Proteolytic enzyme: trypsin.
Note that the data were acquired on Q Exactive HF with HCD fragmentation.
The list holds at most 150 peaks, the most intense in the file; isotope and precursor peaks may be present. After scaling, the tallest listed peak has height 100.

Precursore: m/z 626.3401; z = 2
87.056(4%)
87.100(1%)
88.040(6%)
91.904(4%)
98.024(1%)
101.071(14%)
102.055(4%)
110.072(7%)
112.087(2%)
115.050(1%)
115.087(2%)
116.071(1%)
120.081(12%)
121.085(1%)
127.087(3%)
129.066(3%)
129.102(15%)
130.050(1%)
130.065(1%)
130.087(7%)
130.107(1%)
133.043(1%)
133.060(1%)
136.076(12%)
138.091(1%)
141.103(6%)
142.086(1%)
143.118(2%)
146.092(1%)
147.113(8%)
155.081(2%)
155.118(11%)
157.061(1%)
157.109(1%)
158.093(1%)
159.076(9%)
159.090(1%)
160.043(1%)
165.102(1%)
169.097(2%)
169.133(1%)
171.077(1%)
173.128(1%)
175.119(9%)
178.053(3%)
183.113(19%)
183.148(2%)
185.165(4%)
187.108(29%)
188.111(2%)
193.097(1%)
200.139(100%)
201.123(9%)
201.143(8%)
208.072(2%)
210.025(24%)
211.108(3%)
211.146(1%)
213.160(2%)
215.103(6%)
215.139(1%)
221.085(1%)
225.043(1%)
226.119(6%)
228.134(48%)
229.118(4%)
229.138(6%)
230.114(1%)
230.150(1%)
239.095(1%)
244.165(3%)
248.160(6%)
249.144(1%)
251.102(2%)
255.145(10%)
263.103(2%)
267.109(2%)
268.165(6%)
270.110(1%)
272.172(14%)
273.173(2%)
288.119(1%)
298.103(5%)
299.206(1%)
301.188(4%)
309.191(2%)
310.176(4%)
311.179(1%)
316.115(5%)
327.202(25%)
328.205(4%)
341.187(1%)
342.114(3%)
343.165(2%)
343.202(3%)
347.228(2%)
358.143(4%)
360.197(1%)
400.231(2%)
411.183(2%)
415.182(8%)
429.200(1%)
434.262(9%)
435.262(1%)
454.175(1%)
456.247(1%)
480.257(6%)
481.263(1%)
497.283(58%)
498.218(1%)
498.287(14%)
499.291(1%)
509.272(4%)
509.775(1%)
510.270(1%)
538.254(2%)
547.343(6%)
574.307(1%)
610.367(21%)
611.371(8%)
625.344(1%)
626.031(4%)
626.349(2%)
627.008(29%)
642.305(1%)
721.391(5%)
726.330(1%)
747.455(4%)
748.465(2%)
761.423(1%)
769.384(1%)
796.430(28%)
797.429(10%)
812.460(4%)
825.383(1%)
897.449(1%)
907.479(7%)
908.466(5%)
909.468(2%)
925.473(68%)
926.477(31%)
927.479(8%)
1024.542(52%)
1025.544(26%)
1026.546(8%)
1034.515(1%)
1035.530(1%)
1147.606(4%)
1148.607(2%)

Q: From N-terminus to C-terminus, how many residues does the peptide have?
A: Peptide length = 10 residues.

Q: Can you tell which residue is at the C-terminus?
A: Arginine (R)

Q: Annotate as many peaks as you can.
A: a2+ 200.139; y7+ 925.473; y4+ 497.283; y8+ 1024.542; b2+ 228.134; y7+ isotope 926.477; y6+ 796.430; y8+ isotope 1025.544; b3+ 327.202; y5+ 610.367; y2+ 272.172; y4+ isotope 498.287; Q immonium 101.071; y6+ isotope 797.429; y2-NH3+ 255.145; y1+ 175.119; internal VE-CO 201.123; y8+ 2nd isotope 1026.546; a2+ isotope 201.143; y7+ 2nd isotope 927.479; y5+ isotope 611.371; internal VEE[+57.0215] 415.182; internal PQ 226.119; y4-NH3+ 480.257; b2+ isotope 229.138; internal EE[+57.0215]-H2O 298.103; internal EE[+57.0215] 316.115; a1+ 87.056; b3-NH3+ 310.176; internal LV-CO 185.165; internal VE 229.118; E immonium 102.055; b3+ isotope 328.205; b2-NH3+ 211.108; y2+ isotope 273.173; b3-H2O+ 309.191; y3+ 400.231; internal LV 213.160; R-NH3 immonium 112.087; internal LP-CO 183.148; internal EE[+57.0215]L 429.200; b5+ 642.305; b3-NH3+ isotope 311.179; internal EE[+57.0215]-CO 288.119; y1-NH3+ 158.093; y4-NH3+ isotope 481.263; b4+ 456.247; a3+ 299.206; y4+ 2nd isotope 499.291; internal LP 211.146; y1-H2O+ 157.109

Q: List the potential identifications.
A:
1. NLVEE[+57.0215]LPQPR (probable)